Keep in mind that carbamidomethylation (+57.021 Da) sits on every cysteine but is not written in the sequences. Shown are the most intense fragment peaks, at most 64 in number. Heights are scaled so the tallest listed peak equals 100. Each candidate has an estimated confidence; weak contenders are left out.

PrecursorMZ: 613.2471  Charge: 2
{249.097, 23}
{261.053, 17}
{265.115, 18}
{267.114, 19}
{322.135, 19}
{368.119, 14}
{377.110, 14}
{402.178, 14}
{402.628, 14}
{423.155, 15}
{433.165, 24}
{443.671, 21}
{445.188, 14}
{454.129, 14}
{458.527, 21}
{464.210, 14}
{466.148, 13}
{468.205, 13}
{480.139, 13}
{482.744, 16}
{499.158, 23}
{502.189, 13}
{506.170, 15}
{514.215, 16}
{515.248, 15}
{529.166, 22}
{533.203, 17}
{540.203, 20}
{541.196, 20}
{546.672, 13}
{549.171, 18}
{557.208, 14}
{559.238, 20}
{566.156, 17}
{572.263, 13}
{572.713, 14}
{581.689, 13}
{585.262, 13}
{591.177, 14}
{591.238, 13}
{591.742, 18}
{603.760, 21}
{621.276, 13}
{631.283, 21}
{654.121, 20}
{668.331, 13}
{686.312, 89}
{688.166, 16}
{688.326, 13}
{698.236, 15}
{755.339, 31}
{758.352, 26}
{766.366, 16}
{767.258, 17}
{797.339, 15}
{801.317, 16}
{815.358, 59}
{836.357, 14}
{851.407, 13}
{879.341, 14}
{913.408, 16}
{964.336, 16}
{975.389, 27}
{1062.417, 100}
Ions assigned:
- TGY internal, 322.135
- SCE internal, 377.110
- y5, 585.262
- y6, 686.312
- b6, 698.236
- y7-H2O, 797.339
- y7, 815.358
- y8, 975.389
- y9, 1062.417
Suggested sequence: YSCETGYMSK
Estimated confidence: near certain, 99%
Lower-ranked matches: none
Chemical formula: C51H76N12O19S2
Explained intensity: 28%
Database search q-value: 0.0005
Precursor neutral mass: 1224.480 Da

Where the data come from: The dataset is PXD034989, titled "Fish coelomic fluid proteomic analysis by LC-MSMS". enzyme=trypsin. Which instrument? timsTOF Pro.